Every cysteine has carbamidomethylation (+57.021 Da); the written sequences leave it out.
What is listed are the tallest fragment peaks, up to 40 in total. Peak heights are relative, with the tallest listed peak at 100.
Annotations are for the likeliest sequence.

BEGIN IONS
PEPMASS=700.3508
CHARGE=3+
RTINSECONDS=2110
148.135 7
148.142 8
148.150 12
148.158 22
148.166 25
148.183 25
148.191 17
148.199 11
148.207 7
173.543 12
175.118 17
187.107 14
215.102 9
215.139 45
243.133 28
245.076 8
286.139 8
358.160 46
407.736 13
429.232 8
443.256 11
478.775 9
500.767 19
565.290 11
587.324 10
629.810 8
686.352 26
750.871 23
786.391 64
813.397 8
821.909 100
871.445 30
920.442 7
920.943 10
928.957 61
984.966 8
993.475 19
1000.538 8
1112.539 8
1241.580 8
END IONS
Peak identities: y1 +R (175.118), y5 (587.324), y8^2+ +QRE (500.767), y9^2+ +E (565.290), y10^2+ +E (629.810), y11^2+ +L (686.352), y12^2+ +E (750.871), y13^2+ +A (786.391), y14^2+ +A (821.909), y15^2+ +V (871.445), y16^2+ +D (928.957), y17^2+ +E (993.475), b2 +LE (243.133), b3 +D (358.160), b14^2+ (813.397), y9-17 (1112.539), y10-17 (1241.580), y16-17^2+ (920.442), y17-17^2+ (984.966), a2 (215.139), internal DV-28 (187.107), internal DV (215.102), internal ED (245.076), internal DVA (286.139), y16-17^2+ 13C (920.943)
Best candidate: LEDVAAELEEQRELANNR, confident
Modifications: none; Molecular formula: C86H143N27O34; Theoretical neutral mass: 2098.0291 Da; Precursor error: +0.7 ppm; Bonds covered: 13 of 17; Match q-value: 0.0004; Neutral mass: 2098.031 Da; Order not fixed by the main ion series: Q11-E13, A15-N17

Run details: Digestion: trypsin. The mass spectrometer was Orbitrap Fusion.